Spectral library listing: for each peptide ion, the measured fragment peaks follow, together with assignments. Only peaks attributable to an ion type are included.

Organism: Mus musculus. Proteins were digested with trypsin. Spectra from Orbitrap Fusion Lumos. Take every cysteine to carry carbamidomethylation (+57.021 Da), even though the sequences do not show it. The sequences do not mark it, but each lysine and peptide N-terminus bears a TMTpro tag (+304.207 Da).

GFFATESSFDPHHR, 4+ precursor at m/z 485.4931
102.055   18 imm. E | 110.072   12 imm. H |
120.081   100 imm. F | 175.120   20 y1 |
203.103   9 int. TE-CO | 213.088   4 int. DP |
225.123   10 y3 2+ | 231.098   6 int. TE |
235.121   8 int. PH | 263.105   3 int. FD |
273.649   18 y4 2+ | 295.151   5 y2-NH3 |
305.215   4 tag ion | 312.179   18 y2 |
362.237   22 b1 | 449.240   12 y3 |
481.311   18 a2 | 509.306   46 b2 |
529.265   5 y4-NH3 | 546.292   56 y4 |
628.381   13 a3 | 656.376   29 b3 |
661.319   5 y5 | 727.411   7 b4 |
808.389   3 y6 | 895.419   3 y7 |
982.452   4 y8
Confidence: confident

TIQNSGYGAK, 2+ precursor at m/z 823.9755
305.216   37 tag ion | 406.266   100 b1 |
451.324   55 y1 | 519.349   27 b2 |
579.381   71 y3 | 647.403   37 b3 |
761.446   30 b4 | 799.453   34 y5 |
886.494   30 y6 | 1000.557   58 y7
Confidence: confident